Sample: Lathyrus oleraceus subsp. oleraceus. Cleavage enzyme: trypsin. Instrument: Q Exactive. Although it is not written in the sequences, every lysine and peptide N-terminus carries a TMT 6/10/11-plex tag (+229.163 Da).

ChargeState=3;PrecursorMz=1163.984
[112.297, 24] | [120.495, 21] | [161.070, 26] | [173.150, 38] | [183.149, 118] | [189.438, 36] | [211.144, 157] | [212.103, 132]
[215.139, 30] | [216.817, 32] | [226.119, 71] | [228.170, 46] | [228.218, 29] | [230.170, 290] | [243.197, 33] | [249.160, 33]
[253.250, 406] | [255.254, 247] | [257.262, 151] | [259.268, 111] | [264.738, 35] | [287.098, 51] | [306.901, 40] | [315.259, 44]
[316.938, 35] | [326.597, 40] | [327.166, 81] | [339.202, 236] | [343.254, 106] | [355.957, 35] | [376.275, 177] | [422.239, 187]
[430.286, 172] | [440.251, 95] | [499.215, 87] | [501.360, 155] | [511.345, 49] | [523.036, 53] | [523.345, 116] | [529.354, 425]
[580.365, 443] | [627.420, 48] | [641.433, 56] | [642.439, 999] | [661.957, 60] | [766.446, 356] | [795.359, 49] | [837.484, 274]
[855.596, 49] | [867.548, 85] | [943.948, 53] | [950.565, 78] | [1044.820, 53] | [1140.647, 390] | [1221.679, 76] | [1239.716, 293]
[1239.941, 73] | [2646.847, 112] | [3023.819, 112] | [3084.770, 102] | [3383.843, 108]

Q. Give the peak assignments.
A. 376.28 = y1 +K, 523.35 = y2 +F, 580.37 = y3 +G, 766.45 = y4 +W, 837.48 = y5 +A, 950.57 = y6 +I, 1221.68 = y9 +GDV, 343.25 = b1 +I, 430.29 = b2 +S, 529.35 = b3 +V, 642.44 = b4 +L, 867.55 = b6 +PQ, 1140.65 = b9 +TGD, 1239.72 = b10 +V, 511.35 = b3-H2O, 315.26 = a1, 501.36 = a3, 183.15 = internal LP-CO, 211.14 = internal LP, 215.14 = internal TL, 226.12 = internal PQ, 287.10 = internal NGD, 327.17 = internal PQT, 339.20 = internal LPQ, 440.25 = internal LPQT, 499.22 = internal PQTGD, 230.17 = cleaved tag

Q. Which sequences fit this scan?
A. ISVLPQTGDVPLQTLYSLNGDVIAWGFK, probability 0.99

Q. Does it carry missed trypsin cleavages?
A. No, none.